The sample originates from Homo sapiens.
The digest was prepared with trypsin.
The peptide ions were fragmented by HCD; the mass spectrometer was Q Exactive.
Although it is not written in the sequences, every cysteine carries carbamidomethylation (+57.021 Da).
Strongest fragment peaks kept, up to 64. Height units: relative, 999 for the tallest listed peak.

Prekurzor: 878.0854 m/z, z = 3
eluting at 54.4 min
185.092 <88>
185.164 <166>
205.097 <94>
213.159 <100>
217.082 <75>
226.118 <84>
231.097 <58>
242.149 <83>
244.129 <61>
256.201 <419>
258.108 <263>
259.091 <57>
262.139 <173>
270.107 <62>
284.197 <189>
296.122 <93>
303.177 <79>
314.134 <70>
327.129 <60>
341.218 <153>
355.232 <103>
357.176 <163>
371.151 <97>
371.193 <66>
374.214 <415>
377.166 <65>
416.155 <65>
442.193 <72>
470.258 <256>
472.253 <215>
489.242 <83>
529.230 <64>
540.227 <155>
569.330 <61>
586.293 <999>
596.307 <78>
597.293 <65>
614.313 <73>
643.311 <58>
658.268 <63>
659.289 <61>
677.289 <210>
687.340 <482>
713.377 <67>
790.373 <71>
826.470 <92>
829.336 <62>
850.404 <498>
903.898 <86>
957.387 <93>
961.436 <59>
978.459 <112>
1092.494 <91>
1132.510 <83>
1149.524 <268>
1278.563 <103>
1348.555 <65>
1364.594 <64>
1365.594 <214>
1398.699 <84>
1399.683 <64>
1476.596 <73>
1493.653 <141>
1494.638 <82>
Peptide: VIQEVSGLPSEGASEGNQYTPDAQR
Estimated probability: 0.99
Modified residues: none
Molecular formula: C110H174N32O43
Explained intensity: 65%
Backbone bonds with an ion: 18 of 24
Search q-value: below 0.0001
Neutral mass: 2631.234 Da
Annotation: y2+ 303.177; y3+ 374.214; y4+ 489.242; y5+ 586.293; y6+ 687.340; y7+ 850.404; y8+ 978.459; y9+ 1092.494; y10+ 1149.524; y11+ 1278.563; y12+ 1365.594; y14+ 1493.653; y17++ 903.898; b2+ 213.159; b3+ 341.218; b4+ 470.258; b5+ 569.330; b7+ 713.377; b8+ 826.470; y8-NH3+ 961.436; y10-NH3+ 1132.510; y12-NH3+ 1348.555; a2+ 185.164; int PS 185.092; int SE 217.082; int VSG-H2O 226.118; int IQ 242.149; int VSG 244.129; int QE 258.108; int PSE-H2O 296.122; int PSE 314.134; int QEV 357.176; int IQE 371.193; int PSEGA 442.193